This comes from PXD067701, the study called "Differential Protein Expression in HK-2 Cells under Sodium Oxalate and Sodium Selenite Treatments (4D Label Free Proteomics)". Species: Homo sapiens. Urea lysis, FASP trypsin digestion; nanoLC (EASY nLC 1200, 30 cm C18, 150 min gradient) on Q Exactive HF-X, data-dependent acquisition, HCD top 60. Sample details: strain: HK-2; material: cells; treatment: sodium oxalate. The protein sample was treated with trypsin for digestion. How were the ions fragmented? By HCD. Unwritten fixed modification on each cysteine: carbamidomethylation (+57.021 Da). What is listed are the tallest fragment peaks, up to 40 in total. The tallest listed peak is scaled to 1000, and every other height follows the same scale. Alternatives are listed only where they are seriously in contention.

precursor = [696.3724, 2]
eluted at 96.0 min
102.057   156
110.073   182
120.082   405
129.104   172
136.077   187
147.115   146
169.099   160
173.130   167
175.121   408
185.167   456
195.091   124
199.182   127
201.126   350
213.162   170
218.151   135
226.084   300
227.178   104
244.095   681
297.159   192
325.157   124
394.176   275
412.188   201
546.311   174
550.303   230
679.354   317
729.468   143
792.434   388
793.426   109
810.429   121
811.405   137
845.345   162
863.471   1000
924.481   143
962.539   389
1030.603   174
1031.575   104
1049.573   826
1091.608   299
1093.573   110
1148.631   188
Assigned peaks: y1 +R = 175.121, y4 +FLD = 550.303, y5 +E = 679.354, y6 +L = 792.434, y7 +A = 863.471, y8 +V = 962.539, y9 +S = 1049.573, b2 +EN = 244.095, b2-H2O = 226.084, b3-H2O = 325.157, b4-H2O = 412.188, a1 = 102.057, immonium F = 120.082
Assignment: ENVSVALEFLDR
Reliability: very high, 99%
Other candidates: -
PTMs: none
Monoisotopic mass: 1390.7092 Da
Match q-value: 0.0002
Neutral mass: 1390.730 Da
Peptide ends: one end was not made by the enzyme